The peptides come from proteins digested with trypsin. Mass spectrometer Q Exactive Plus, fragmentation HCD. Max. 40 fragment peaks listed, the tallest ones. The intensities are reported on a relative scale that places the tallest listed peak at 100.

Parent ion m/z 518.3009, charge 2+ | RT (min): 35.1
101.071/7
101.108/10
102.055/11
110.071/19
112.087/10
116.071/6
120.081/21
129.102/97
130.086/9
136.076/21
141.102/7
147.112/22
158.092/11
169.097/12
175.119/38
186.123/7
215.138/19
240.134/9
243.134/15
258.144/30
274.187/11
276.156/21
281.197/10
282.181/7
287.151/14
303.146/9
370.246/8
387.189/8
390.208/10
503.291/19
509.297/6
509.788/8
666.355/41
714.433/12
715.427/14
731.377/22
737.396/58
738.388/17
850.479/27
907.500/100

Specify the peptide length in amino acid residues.
Residues: 9.

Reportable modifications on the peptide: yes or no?
The answer is no.

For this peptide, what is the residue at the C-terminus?
It is arginine (R).

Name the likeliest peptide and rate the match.
KGLAYIQSR (0.99)

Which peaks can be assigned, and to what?
101.071 imm. Q
101.108 a1
112.087 imm. R-NH3
136.076 imm. Y
158.092 y1-NH3
169.097 b2-NH3
175.119 y1
186.123 b2
281.197 b3-H2O
282.181 b3-NH3
370.246 b4
390.208 y3
503.291 y4
509.297 precursor-H2O²⁺
509.788 precursor-NH3²⁺
666.355 y5
737.396 y6
850.479 y7
907.500 y8

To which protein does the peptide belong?
TBC1 domain family member 23 (TBC1D23, Q9NUY8), residues 627 to 635.

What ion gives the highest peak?
m/z 907.500 = y8; the last 8 residues (GLAYIQSR), charge 1+.

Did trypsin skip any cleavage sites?
1, C-terminal to K1.

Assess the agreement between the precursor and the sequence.
We calculate m/z 518.3009, so the error is 0.0 ppm.